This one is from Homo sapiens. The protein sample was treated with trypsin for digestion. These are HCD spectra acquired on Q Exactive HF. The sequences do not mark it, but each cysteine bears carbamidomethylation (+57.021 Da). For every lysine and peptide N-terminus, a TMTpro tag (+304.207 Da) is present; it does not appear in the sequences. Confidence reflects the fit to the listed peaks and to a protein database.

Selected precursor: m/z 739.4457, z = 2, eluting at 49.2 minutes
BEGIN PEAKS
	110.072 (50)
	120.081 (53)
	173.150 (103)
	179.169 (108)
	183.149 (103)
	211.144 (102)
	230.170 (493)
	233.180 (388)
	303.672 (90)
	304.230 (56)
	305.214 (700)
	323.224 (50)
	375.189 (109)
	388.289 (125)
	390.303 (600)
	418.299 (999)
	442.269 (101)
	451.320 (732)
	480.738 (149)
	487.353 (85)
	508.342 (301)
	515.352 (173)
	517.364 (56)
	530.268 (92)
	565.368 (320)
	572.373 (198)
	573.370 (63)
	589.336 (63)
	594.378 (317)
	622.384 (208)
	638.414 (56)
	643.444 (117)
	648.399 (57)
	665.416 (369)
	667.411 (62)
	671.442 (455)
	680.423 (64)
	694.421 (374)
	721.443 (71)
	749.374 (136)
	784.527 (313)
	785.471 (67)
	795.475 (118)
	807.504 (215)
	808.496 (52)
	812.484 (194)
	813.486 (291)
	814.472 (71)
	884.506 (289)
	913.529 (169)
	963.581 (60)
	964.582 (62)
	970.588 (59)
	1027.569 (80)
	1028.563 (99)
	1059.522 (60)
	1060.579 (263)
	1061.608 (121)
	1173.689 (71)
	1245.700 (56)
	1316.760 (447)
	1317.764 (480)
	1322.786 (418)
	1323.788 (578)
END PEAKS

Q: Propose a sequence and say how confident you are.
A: IFTFAE(me)K
Chance of being right: 90%
Could also be: -

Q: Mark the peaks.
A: Imm-F (120.081), whole tag (305.214), a1 (390.303), b1 (418.299), y1 (451.320), b2 (565.368), y2 (594.378), a3 (638.414), b3-H2O (648.399), y3 (665.416), b4-H2O (795.475), y4 (812.484), b4 (813.486), y5 (913.529), b6 (1027.569)

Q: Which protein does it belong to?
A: Tyrosine--tRNA ligase, cytoplasmic (YARS1, P54577), residues 191 to 197.